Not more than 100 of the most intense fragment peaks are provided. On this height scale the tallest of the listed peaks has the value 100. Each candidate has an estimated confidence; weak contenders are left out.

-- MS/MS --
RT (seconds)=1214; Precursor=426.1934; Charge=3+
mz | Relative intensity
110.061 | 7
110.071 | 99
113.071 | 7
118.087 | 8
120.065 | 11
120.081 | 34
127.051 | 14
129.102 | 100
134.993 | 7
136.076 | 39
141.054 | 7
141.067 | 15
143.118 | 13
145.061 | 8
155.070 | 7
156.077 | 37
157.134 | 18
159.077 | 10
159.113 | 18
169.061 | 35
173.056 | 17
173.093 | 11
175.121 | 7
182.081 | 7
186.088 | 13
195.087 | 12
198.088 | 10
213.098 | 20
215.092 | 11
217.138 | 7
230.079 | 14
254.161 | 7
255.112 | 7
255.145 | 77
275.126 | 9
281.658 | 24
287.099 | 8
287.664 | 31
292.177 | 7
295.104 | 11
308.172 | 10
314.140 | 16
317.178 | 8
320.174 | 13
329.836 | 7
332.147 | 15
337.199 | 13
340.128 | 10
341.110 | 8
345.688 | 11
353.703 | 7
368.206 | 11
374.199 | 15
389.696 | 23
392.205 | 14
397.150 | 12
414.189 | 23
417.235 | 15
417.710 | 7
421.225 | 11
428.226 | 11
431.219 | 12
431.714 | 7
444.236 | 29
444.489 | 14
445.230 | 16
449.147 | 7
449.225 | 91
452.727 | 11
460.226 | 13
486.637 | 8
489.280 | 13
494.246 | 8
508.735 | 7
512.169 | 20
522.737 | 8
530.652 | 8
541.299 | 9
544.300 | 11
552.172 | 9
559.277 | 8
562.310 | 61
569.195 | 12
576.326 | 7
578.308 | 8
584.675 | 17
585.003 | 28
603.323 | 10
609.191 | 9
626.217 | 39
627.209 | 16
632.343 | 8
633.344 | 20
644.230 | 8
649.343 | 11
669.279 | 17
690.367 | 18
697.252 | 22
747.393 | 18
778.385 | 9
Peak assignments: 110.071 imm(H), 118.087 y1, 145.061 int(GD-CO), 169.061 b2-NH3, 173.056 int(GD), 186.088 b2, 195.087 int(GH), 230.079 int(GGD), 255.145 y2, 275.126 int(HH), 281.658 y5++, 287.099 int(GGDG), 308.172 int(LGH), 317.178 y6++, 332.147 int(GHH), 340.128 b4-H2O, 341.110 b4-NH3, 345.688 y7++, 374.199 y8++, 392.205 y3, 397.150 b5-H2O, 431.219 y4-H2O, 431.714 y9++, 445.230 int(LGHH), 449.225 y4, 460.226 y10++, 508.735 y11-H2O++, 512.169 b6-H2O, 562.310 y5, 569.195 b7-H2O, 626.217 b8-H2O, 627.209 b8-NH3, 633.344 y6, 644.230 b8, 690.367 y7, 697.252 b9-H2O, 747.393 y8
Putative peptide: QGGDGDGGALGHHV - confident, 99%
Modifications: none; Theoretical neutral mass: 1275.5592 Da; Precursor error: -0.7 ppm; Bonds covered: 11 of 13; Protein: Septin-2 (SEPTIN2, Q15019); Protein's organism: Homo sapiens; Neutral mass: 1275.558 Da; Order taken from the database: Q1-G2, G3-D4

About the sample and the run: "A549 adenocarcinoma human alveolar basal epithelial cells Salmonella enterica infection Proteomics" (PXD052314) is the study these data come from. Organisms in this study: Escherichia coli and Homo sapiens. Sample details: strain: A549; material: cells. The peptides were not produced by a protease digestion step. Which instrument and fragmentation? Orbitrap Exploris 480 and HCD.